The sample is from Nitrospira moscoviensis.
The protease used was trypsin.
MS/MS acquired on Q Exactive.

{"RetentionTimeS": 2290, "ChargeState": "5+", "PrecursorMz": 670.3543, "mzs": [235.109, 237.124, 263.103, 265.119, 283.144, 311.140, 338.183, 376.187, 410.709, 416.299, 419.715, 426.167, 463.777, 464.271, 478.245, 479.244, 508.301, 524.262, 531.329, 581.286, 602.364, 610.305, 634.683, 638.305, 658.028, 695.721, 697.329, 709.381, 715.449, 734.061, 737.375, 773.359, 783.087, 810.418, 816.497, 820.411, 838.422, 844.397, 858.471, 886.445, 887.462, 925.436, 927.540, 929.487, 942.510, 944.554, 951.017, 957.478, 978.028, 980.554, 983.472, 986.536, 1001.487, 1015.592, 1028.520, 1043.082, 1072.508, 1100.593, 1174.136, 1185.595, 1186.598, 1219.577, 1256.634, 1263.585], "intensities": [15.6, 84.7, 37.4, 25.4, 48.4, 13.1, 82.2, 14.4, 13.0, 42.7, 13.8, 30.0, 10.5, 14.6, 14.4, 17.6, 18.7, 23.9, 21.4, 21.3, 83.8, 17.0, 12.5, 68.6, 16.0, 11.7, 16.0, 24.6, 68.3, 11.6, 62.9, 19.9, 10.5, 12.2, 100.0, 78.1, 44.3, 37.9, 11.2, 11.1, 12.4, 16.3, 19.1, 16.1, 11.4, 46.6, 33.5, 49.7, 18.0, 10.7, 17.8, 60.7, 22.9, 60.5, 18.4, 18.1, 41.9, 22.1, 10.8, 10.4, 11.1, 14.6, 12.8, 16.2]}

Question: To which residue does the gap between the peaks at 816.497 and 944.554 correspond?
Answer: The peaks are 128.057 apart, matching glutamine (Q) with residue mass 128.059.

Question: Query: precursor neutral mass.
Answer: 3346.735 Da; that is (m/z − 1.00728) times 5.

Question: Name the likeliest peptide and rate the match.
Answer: SHLWGGVTYFDIAGERPGEFIAQTLADRLK, very strong

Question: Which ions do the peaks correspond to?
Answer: 416.299: y3+, 531.329: y4+, 602.364: y5+, 715.449: y6+, 816.497: y7+, 944.554: y8+, 1015.592: y9+, 508.301: y9++, 951.017: y17++, 986.536: y18++, 658.028: y18+++, 1043.082: y19++, 695.721: y19+++, 1100.593: y20++, 734.061: y20+++, 1174.136: y21++, 783.087: y21+++, 338.183: b3+, 524.262: b4+, 581.286: b5+, 638.305: b6+, 737.375: b7+, 838.422: b8+, 419.715: b8++, 1001.487: b9+, 1263.585: b11+, 463.777: y8-H2O++, 464.271: y8-NH3++, 942.510: y17-NH3++, 978.028: y18-NH3++, 820.411: b8-H2O+, 410.709: b8-H2O++, 983.472: b9-H2O+, 709.381: a7+, 235.109: int(FD-CO), 237.124: int(TY-CO), 263.103: int(FD), 265.119: int(TY), 283.144: int(YF-CO), 311.140: int(YF), 376.187: int(FDI), 426.167: int(YFD)

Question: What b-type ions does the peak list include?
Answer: b3, b4, b5, b6, b7, b8, b9 and b11.

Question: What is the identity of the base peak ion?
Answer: The ion y7+ accounts for m/z 816.497: the last 7 residues (TLADRLK), charge 1+.

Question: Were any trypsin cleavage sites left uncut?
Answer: 1, on the C-terminal side of R28.